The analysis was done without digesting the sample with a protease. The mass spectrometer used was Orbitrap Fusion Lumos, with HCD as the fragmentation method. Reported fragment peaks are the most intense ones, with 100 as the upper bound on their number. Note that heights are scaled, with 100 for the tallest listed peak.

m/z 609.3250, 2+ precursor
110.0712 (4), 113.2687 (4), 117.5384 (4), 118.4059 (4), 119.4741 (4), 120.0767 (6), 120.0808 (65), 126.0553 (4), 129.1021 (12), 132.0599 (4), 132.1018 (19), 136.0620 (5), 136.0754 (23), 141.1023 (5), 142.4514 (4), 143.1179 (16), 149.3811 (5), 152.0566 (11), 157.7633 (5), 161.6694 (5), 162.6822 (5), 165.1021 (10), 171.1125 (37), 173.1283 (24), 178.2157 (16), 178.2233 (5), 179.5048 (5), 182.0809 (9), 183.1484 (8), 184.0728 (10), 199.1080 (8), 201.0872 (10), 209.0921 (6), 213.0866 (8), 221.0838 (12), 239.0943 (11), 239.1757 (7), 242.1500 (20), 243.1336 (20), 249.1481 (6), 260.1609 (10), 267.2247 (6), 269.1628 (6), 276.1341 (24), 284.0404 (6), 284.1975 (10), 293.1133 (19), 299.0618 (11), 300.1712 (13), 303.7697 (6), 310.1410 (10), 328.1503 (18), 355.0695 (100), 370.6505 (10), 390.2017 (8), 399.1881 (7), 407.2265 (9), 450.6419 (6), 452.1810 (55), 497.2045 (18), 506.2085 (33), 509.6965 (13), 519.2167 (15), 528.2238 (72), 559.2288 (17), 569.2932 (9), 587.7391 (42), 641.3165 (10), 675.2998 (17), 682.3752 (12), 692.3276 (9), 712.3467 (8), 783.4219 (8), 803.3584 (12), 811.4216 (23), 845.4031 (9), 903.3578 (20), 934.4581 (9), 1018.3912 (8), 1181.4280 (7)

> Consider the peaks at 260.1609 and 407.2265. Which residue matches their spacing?
The gap amounts to 147.0656; the matching residue is phenylalanine (F) at residue mass 147.0684.

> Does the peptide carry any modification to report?
None to report.

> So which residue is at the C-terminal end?
Leucine or isoleucine, L/I.

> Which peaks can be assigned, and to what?
immonium F = 120.08; y1 = 132.10; a2 = 143.12; b2 = 171.11; y2-H2O = 242.15; y2-NH3 = 243.13; y2 = 260.16; b3 = 284.20; int. PTE-H2O = 310.14; int. PTE = 328.15; y3-NH3 = 390.20; int. PTEA = 399.19; y3 = 407.23; int. PTEAEF = 675.30; b7 = 682.38; a8 = 783.42; b8 = 811.42; y8 = 934.46

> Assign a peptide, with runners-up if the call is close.
VALPTEAEFQL
Confidence: 99%